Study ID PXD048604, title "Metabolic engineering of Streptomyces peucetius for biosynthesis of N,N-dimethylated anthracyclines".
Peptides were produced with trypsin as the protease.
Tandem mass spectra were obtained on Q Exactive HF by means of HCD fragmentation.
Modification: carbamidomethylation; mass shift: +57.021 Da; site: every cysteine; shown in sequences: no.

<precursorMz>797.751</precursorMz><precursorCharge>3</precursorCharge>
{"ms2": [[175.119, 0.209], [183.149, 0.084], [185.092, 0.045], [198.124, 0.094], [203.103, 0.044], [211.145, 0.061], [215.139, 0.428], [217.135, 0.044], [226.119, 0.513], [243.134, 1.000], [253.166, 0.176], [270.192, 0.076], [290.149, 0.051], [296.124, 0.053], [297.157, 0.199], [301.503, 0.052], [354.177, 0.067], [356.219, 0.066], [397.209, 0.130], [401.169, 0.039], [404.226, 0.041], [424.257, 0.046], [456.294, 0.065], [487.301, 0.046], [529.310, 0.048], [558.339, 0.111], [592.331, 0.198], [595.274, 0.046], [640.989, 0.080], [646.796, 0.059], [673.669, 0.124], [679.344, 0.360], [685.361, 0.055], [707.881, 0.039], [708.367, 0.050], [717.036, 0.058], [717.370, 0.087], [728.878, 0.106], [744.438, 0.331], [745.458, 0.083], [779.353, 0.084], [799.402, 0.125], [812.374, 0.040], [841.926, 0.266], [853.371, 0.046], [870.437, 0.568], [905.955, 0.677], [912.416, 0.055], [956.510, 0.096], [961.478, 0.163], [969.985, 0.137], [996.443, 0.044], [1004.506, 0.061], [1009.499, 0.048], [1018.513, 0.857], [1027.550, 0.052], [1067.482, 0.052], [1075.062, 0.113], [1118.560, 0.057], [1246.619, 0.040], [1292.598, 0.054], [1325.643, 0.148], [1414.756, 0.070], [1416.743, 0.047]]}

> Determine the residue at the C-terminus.
Arginine (R)

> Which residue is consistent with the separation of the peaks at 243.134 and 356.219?
Peak-to-peak difference 113.085; matches leucine or isoleucine (L/I), residue mass 113.084.

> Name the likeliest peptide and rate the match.
IELPQAGPESADRAPDSVAGIAAR (firm)

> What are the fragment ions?
y1 (175.119), internal LP-CO (183.149), internal PQ-CO (198.124), internal LP (211.145), a2 (215.139), internal PQ (226.119), b2 (243.134), internal PQA (297.157), internal PQAG (354.177), b3 (356.219), y5 (487.301), y6 (558.339), y12++ (592.331), y21+++ (679.344), y14++ (685.361), y22+++ (717.036), y22+++ isotope (717.370), y15++ (728.878), y8 (744.438), y17++ (841.926), y18++ (870.437), y19++ (905.955), y10 (956.510), y20-NH3++ (961.478), y20++ (969.985), b10-H2O (1004.506), y21-H2O++ (1009.499), y21++ (1018.513), y11 (1027.550), y22++ (1075.062)